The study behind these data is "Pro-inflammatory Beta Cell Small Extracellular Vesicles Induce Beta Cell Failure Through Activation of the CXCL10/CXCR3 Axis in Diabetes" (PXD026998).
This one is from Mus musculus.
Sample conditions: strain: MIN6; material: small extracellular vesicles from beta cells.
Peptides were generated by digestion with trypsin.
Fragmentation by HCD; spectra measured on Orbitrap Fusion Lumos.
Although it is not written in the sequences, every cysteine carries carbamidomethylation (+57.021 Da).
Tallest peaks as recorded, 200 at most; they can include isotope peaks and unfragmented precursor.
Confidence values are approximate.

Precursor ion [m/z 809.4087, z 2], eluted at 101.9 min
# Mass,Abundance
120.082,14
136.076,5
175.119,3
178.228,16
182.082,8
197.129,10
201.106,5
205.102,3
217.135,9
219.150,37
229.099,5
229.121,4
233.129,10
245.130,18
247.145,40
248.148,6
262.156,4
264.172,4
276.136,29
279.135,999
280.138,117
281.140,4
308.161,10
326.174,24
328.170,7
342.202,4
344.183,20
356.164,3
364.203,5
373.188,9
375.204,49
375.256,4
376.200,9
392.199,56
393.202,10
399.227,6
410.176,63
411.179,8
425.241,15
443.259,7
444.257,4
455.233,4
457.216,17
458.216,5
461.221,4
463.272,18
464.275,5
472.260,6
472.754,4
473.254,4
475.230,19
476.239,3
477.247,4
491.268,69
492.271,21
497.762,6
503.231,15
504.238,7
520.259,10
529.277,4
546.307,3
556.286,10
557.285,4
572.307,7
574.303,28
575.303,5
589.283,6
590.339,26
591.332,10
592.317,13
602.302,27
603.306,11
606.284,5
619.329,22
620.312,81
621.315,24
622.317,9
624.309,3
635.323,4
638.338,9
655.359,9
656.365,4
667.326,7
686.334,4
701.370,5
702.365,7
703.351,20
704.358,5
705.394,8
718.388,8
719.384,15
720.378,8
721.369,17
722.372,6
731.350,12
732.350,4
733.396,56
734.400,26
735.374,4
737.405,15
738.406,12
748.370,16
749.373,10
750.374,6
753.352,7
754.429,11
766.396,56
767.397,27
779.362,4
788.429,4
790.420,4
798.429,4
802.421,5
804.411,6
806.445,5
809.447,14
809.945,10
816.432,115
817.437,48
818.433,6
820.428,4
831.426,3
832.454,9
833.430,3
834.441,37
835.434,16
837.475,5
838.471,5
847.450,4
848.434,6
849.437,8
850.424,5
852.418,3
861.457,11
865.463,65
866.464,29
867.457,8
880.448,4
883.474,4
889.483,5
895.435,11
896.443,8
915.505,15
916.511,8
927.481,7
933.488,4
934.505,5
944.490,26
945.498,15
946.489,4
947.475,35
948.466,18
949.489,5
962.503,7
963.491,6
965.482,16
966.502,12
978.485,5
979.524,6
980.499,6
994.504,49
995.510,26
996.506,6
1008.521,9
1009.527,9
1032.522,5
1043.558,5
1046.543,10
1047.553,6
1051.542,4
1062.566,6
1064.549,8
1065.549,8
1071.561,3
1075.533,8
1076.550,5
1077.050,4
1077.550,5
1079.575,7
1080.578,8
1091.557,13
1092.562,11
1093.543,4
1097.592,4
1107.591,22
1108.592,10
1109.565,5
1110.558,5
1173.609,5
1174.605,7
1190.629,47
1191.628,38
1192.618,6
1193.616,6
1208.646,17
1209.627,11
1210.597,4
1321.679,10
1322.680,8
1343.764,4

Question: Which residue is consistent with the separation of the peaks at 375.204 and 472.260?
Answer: Taking the difference yields 97.056, in agreement with proline (P), residue mass 97.053.

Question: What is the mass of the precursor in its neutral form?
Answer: From (m/z − 1.00728) × 2 we get 1616.803 Da.

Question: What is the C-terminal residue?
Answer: Y, that is, tyrosine.

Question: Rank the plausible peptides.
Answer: VFQPFFVELTMPY, confident, 99%

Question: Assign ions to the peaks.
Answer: 182.082 -> y1, 279.135 -> y2, 410.176 -> y3, 624.309 -> y5, 753.352 -> y6, 852.418 -> y7, 247.145 -> b2, 375.204 -> b3, 472.260 -> b4, 619.329 -> b5, 766.396 -> b6, 865.463 -> b7, 994.504 -> b8, 1107.591 -> b9, 1208.646 -> b10, 455.233 -> b4-NH3, 602.302 -> b5-NH3, 847.450 -> b7-H2O, 848.434 -> b7-NH3, 1190.629 -> b10-H2O, 1321.679 -> b11-H2O, 219.150 -> a2, 591.332 -> a5, 837.475 -> a7, 201.106 -> int MP-CO, 217.135 -> int PF-CO, 229.099 -> int MP, 229.121 -> int VE, 245.130 -> int PF, 276.136 -> int FQ, 326.174 -> int ELT-H2O, 342.202 -> int VEL, 344.183 -> int ELT, 373.188 -> int FQP, 392.199 -> int PFF, 491.268 -> int PFFV, 520.259 -> int FQPF, 620.312 -> int PFFVE, 733.396 -> int PFFVEL, 120.082 -> F immonium, 136.076 -> Y immonium, 248.148 -> b2 13C, 280.138 -> y2 13C, 281.140 -> y2 13C2, 393.202 -> int PFF 13C, 411.179 -> y3 13C, 492.271 -> int PFFV 13C, 603.306 -> b5-NH3 13C, 621.315 -> int PFFVE 13C, 622.317 -> int PFFVE 13C2, 734.400 -> int PFFVEL 13C, 767.397 -> b6 13C, 838.471 -> a7 13C, 866.464 -> b7 13C, 995.510 -> b8 13C, 996.506 -> b8 13C2, 1108.592 -> b9 13C, 1191.628 -> b10-H2O 13C, 1322.680 -> b11-H2O 13C